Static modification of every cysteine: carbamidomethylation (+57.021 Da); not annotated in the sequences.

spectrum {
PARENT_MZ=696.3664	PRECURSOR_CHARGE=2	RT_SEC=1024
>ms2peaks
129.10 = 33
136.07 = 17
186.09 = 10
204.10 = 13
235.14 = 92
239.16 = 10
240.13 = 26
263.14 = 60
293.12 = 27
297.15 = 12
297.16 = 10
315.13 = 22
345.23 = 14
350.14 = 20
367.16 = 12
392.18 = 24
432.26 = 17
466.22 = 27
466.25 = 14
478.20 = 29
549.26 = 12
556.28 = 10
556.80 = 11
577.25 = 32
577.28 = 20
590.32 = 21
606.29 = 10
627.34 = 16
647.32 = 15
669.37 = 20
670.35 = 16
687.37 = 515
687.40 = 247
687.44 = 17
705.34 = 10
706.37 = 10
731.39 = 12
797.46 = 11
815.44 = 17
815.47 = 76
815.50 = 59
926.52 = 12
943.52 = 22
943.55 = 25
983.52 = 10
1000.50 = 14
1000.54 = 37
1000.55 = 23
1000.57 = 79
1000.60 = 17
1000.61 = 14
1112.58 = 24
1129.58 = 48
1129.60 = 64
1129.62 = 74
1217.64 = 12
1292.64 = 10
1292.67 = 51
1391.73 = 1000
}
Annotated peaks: 136.07 imm. Y, 345.23 y3, 392.18 b3, 432.26 y4, 549.26 a5, 577.25 b5, 590.32 y6, 669.37 y7-H2O, 670.35 y7-NH3, 687.37 y7, 705.34 b6, 797.46 y8-H2O, 815.47 y8, 926.52 y9-NH3, 943.52 y9, 983.52 y10-NH3, 1000.55 y10
Rank 1: IYDGQKPGTSGLR
Confidence in the match: confident, 99%
Mods: none
Mass error: -1.6 ppm
Bond coverage: 7 of 12
Observed mass: 1390.718 Da

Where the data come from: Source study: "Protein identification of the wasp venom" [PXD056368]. Sample details: organism: Vespa mandarinia; material: venom sac (female wasp); extract: acetone-precipitated protein, SDS-PAGE in-gel tryptic digest. Protease for the digest: trypsin. Mass spectrometer used: TripleTOF 5600+.